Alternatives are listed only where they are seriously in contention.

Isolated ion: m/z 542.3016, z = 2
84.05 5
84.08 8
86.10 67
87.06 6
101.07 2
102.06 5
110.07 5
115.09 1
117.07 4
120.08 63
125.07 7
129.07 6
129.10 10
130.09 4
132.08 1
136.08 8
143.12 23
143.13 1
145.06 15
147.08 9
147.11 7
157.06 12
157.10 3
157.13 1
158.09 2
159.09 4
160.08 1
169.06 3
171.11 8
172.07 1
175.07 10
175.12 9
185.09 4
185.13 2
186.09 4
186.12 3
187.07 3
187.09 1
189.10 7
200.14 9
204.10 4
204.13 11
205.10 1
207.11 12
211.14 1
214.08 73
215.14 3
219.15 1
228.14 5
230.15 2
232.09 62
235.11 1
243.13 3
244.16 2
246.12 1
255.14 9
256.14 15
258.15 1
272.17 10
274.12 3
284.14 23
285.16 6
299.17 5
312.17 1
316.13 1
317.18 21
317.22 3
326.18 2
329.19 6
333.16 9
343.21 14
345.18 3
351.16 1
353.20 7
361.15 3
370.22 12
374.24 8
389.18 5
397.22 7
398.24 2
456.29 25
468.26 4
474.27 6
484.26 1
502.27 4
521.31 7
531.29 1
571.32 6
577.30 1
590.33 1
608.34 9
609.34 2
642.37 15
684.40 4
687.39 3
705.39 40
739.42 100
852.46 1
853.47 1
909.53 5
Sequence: SSGLPWIAPR
ID confidence: almost certain, 99%
PTMs: none
Chemical formula: C50H78N14O13
Bonds covered: 8 of 9
Ion assignments: y1 (175.12) | y2 (272.17) | y3 (343.21) | y4 (456.29) | y5 (642.37) | y6 (739.42) | y6^2 (370.22) | y8 (909.53) | b2 (175.07) | b3 (232.09) | b4 (345.18) | y1-17 (158.09) | y2-17 (255.14) | y3-17 (326.18) | b2-18 (157.06) | b3-18 (214.08) | a2 (147.08) | a3 (204.10) | a4 (317.18) | internal-SG-28 (117.07) | internal-SG (145.06) | internal-IA-28 (157.13) | internal-IA (185.13) | internal-LP (211.14) | internal-PW-28 (256.14) | internal-SGL (258.15) | internal-PW (284.14) | internal-LPW (397.22) | internal-PWIA (468.26) | imm. L/I (86.10) | imm. W (159.09)
Apparently also in the isolation window: GLNLIIEPGR (2+), giving b2 (171.11) | b3 (285.16) | y3 (329.19) | b4 (398.24) | y5 (571.32)

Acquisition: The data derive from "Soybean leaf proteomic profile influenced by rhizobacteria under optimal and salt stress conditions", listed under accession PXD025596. The sample was taken from Glycine max. Sample conditions: material: leaf; setting: growth chamber, vermiculite; time: 28 days after planting. Digestion of the proteins employed trypsin. Tandem mass spectra were obtained on Q Exactive HF.